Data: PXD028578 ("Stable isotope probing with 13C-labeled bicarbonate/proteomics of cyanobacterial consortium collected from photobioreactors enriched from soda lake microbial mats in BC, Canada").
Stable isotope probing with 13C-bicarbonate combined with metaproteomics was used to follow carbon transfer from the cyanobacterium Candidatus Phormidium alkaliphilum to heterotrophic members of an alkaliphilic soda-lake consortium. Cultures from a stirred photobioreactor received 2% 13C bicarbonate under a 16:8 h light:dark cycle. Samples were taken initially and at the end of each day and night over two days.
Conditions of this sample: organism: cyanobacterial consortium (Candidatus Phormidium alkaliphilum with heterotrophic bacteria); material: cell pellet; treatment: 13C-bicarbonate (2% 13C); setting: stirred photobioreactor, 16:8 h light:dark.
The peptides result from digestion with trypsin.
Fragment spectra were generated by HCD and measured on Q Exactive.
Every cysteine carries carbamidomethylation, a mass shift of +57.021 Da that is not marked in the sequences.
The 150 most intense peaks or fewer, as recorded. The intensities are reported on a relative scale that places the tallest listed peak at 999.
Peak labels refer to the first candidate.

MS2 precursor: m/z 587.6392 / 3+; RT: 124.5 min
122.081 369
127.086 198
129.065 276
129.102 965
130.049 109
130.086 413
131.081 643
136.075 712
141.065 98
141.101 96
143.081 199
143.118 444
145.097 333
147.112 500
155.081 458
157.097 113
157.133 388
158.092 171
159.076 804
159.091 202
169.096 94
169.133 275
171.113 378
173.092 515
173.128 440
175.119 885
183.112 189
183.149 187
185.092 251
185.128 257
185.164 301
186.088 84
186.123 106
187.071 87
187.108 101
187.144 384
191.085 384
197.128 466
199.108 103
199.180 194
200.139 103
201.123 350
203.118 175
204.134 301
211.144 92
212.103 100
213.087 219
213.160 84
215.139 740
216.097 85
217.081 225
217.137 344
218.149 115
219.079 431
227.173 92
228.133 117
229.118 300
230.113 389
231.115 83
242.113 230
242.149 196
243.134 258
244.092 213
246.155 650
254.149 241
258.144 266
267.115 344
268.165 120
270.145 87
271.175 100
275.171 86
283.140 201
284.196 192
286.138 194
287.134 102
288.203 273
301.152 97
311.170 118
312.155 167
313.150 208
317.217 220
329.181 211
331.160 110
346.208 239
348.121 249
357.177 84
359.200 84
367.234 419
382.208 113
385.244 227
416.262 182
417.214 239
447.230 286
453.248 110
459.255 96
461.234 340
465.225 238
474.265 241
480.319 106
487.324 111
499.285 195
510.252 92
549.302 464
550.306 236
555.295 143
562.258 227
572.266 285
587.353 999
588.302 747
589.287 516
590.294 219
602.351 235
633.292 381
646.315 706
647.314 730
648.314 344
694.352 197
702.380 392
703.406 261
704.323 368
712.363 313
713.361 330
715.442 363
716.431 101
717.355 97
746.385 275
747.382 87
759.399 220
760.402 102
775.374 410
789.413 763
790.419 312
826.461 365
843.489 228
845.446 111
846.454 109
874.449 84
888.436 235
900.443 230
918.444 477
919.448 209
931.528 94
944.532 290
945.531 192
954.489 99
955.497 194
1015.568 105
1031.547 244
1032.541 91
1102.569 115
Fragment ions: 147.112 (y1), 275.171 (y2), 346.208 (y3), 461.234 (y4), 589.287 (y5), 702.380 (y6), 789.413 (y7), 918.444 (y8), 1031.547 (y9), 1102.569 (y10), 845.446 (y17^2), 173.092 (b2), 329.181 (b4), 129.102 (y1-18), 130.086 (y1-17), 258.144 (y2-17), 572.266 (y5-17), 900.443 (y8-18), 155.081 (b2-18), 254.149 (b3-18), 311.170 (b4-18), 382.208 (b5-18), 453.248 (b6-18), 712.363 (b9-18), 954.489 (b11-18), 145.097 (a2), 212.103 (internal AAS-18), 228.133 (internal VGA), 230.113 (internal AAS), 287.134 (internal GAAS), 331.160 (internal AAST), 357.177 (internal LQD), 231.115 (internal AAS iso1), 590.294 (y5 iso1), 790.419 (y7 iso1), 919.448 (y8 iso1), 1032.541 (y9 iso1)
Peptide: ATVGAASTALESLQDAQK
Estimated confidence: confident
PTMs: none | Formula: C73H125N21O29 | Monoisotopic mass: 1759.8952 Da | Precursor error: +0.3 ppm | Share of listed intensity explained: 25% | Cleavages seen: 13 of 17 | Order not shown by the fragments: V3-G4, A5-T8